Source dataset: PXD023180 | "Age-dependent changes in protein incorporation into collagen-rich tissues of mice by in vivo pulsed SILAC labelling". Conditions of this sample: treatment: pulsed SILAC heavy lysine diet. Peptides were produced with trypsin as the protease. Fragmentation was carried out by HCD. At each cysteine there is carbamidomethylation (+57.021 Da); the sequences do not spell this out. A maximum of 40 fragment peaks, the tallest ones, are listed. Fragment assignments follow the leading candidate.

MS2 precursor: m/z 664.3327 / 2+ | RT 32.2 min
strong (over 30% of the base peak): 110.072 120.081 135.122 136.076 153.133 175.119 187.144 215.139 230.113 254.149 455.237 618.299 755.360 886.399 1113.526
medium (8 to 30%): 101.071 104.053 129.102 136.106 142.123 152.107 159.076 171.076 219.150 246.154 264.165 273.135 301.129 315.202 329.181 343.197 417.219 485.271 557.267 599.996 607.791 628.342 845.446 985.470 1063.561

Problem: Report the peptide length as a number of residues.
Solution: Residue count: 12.

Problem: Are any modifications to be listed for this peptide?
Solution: Yes, record a heavy SILAC label on K12.

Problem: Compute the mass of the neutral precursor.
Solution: 1326.651 Da [(m/z − 1.00728) × 2].

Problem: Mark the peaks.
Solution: 153.13 = y1, 455.24 = y4, 618.30 = y5, 755.36 = y6, 886.40 = y7, 985.47 = y8, 1113.53 = y10, 557.27 = y10 2+, 607.79 = y11 2+, 215.14 = b2, 343.20 = b4, 135.12 = y1-H2O, 136.11 = y1-NH3, 254.15 = b3-H2O, 187.14 = a2, 315.20 = a4, 159.08 = int TG, 230.11 = int TGA, 273.14 = int HY-CO, 301.13 = int HY, 329.18 = int TGAV, 104.05 = M immonium, 110.07 = H immonium, 136.08 = Y immonium

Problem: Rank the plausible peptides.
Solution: LTGAVMHYGNMK[+6.0201]
Confidence in the match: near certain, 99%
Competing matches: none

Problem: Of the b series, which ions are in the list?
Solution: b2 and b4.

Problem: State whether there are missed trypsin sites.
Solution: Zero missed sites.

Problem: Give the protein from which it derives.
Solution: Myosin-2 (Myh2, G3UW82), residues 355 to 366; number of other genes with the same peptide: 5.